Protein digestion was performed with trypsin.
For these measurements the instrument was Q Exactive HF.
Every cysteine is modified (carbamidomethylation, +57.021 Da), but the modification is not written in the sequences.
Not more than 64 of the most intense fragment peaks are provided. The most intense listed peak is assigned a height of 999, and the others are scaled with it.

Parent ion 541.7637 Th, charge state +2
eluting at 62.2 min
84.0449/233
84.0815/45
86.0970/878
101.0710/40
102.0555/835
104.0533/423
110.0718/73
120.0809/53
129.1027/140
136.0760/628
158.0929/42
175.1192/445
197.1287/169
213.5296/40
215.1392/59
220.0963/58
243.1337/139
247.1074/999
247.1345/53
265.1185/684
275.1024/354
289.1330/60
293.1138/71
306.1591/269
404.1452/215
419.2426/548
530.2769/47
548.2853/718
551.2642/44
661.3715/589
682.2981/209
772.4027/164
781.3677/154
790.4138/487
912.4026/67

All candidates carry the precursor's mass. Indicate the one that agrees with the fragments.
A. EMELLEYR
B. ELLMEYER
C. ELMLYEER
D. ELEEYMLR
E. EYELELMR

Option E.

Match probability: 99%
Fragment matches:
86.0970: immonium L/I
102.0555: a1
548.2853: y4
265.1185: a2
136.0760: immonium Y
661.3715: y5
419.2426: y3
790.4138: y6
175.1192: y1
104.0533: immonium M
275.1024: b2-H2O
306.1591: y2
84.0449: immonium E-H2O
404.1452: b3-H2O
772.4027: y6-H2O
243.1337: int(EL)
293.1138: b2
289.1330: y2-NH3
215.1392: int(EL-CO)
530.2769: y4-H2O
158.0929: y1-NH3